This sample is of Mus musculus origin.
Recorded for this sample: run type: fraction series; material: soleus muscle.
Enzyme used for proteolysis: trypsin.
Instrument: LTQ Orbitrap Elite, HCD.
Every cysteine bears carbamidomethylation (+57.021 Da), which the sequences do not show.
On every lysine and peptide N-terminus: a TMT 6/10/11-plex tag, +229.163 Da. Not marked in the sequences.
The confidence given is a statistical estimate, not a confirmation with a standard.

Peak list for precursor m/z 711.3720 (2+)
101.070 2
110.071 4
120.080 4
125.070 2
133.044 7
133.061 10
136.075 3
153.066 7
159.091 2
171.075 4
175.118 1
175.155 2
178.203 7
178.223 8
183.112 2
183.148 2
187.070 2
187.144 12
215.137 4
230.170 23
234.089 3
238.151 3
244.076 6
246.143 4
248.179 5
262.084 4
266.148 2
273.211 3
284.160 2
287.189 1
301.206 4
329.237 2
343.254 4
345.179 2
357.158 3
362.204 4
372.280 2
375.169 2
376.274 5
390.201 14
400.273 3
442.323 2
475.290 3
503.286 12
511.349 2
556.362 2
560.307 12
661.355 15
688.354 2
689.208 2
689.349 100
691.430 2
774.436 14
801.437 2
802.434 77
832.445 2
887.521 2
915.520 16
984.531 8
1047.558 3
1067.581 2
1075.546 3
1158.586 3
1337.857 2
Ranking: {"CLGELICTLN": 0.99}
Chemical formula: C57[13C]4H105N14[15N]O19S2 | Calculated mass: 1420.7257 Da | Precursor error: +2.6 ppm | Cleavages seen: 9 of 9 | Protein: Triosephosphate isomerase (Tpi1, P17751) | Location: 21-30 | Species: Mus musculus | Specificity: one end was not made by the enzyme
Fragment matches:
101.070 2 ?
110.071 4 ?
120.080 4 ?
125.070 2 ?
133.044 7 Imm-C(cam)
133.061 10 y_1
136.075 3 ?
153.066 7 ?
159.091 2 ?
171.075 4 ?
175.118 1 ?
175.155 2 ?
178.203 7 ?
178.223 8 ?
183.112 2 ?
183.148 2 ?
187.070 2 GE internal
187.144 12 TL-CO internal
215.137 4 TL internal
230.170 23 cleaved tag
234.089 3 CT-CO internal
238.151 3 ?
244.076 6 CT-H2O internal
246.143 4 y_2
248.179 5 ?
262.084 4 CT internal
266.148 2 ?
273.211 3 ?
284.160 2 ?
287.189 1 ?
301.206 4 ?
329.237 2 ?
343.254 4 ?
345.179 2 ?
357.158 3 ICT-H2O internal
362.204 4 a_1
372.280 2 ?
375.169 2 ICT internal
376.274 5 ?
390.201 14 b_1
400.273 3 ?
442.323 2 ?
475.290 3 a_2
503.286 12 b_2
511.349 2 ?
556.362 2 ?
560.307 12 b_3
661.355 15 a_4
688.354 2 ?
689.208 2 ?
689.349 100 b_4
691.430 2 ?
774.436 14 a_5
801.437 2 ?
802.434 77 b_5
832.445 2 ?
887.521 2 a_6
915.520 16 b_6
984.531 8 ?
1047.558 3 a_7
1067.581 2 ?
1075.546 3 b_7
1158.586 3 b_8-H2O
1337.857 2 ?